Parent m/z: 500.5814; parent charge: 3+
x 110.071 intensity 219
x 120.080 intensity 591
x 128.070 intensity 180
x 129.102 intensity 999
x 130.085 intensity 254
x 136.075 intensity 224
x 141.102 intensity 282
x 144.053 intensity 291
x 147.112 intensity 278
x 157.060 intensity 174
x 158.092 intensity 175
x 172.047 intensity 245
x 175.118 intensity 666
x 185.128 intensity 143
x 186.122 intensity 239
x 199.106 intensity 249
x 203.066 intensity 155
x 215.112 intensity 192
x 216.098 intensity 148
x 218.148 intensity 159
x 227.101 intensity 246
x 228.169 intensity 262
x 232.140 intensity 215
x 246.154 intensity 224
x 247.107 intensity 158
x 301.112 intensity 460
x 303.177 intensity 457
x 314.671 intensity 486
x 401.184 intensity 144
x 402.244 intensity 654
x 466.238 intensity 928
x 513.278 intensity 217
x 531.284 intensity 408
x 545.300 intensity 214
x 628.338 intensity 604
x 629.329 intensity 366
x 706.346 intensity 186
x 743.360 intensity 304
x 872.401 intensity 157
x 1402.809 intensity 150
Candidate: [+57.0215]-KLNTDENPEVAGR - 0.55 or K[+57.0215]LNTDENPEVAGR - 0.15 or KLNTD[+57.0215]ENPEVAGR - 0.10
Assigned peaks for the first candidate: 141.102 (b(2)-18(2+)); 158.092 (y(1)-17); 175.118 (y(1)); 186.122 (b(1)); 199.106 (internal PE-28); 215.112 (y(2)-17); 216.098 (internal NT); 227.101 (internal PE); 232.140 (y(2)); 303.177 (y(3)); 314.671 (y(6)(2+)); 401.184 (y(11)(3+)); 402.244 (y(4)); 513.278 (y(5)-18); 531.284 (y(5)); 628.338 (y(6)); 629.329 (b(5)); 872.401 (b(7))

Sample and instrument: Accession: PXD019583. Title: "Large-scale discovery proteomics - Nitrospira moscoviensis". The biological source of the sample is Nitrospira moscoviensis. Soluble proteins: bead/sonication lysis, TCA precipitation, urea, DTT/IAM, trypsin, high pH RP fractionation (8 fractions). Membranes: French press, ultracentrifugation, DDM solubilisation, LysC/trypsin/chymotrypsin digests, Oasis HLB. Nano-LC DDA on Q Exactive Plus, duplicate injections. Recorded for this sample: run type: fraction series; strain: M-1; genome: NZ_CP011801.1; material: cells; medium: NOB mineral salts medium with nitrite; setting: membrane bioreactor, steady state; extract: soluble protein fraction, high pH reversed-phase fractionated; fraction: high pH fraction 1. The sample was digested using trypsin.